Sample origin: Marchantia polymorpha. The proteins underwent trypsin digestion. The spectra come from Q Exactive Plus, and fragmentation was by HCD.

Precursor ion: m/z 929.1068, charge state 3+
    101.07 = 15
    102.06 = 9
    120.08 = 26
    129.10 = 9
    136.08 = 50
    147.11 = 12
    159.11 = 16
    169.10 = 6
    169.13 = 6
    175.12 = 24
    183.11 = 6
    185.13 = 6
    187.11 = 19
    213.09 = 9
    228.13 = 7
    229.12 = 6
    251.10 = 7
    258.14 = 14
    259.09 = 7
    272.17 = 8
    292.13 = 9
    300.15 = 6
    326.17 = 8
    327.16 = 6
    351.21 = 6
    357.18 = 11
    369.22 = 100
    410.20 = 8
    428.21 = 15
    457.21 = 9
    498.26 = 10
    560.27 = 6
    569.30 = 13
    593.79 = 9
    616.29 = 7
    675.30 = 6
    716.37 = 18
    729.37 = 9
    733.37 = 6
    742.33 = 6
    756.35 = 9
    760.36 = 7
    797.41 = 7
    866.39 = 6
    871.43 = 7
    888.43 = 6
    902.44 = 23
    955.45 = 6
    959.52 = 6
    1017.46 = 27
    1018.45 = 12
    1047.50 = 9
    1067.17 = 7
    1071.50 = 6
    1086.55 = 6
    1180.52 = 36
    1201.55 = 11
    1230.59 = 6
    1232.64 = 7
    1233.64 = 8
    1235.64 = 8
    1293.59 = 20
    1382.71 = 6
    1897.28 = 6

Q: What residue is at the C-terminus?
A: R = arginine.

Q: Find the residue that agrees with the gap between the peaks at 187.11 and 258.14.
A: The observed gap, 71.03, agrees with the residue mass of alanine (A), 71.04.

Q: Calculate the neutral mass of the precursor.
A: Result 2784.299 Da; calc: (m/z − 1.00728) × 3.

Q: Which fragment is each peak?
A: y1 (175.12), y2 (272.17), y3 (369.22), y4 (498.26), y5 (569.30), y6 (716.37), y9 (1017.46), y10 (1180.52), b2 (187.11), b3 (258.14), b11 (1086.55), b2-H2O (169.10), b4-H2O (327.16), b5-H2O (428.21), b10-H2O (955.45), a2 (159.11), int. AL (185.13), int. VE (229.12), int. YQ (292.13), int. ALD (300.15), int. PVE (326.17), int. ASTP (357.18), int. PVEM (457.21), Imm-Q (101.07), Imm-E (102.06), Imm-F (120.08), Imm-Y (136.08)

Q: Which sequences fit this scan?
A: SVASTPVEMALDYQLYDGEFAEPPR - 0.99

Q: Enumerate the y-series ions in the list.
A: y1, y2, y3, y4, y5, y6, y9 and y10.

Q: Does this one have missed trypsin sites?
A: No.

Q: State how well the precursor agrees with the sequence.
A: The deviation from the calculated m/z of 929.1057 is +1.2 ppm.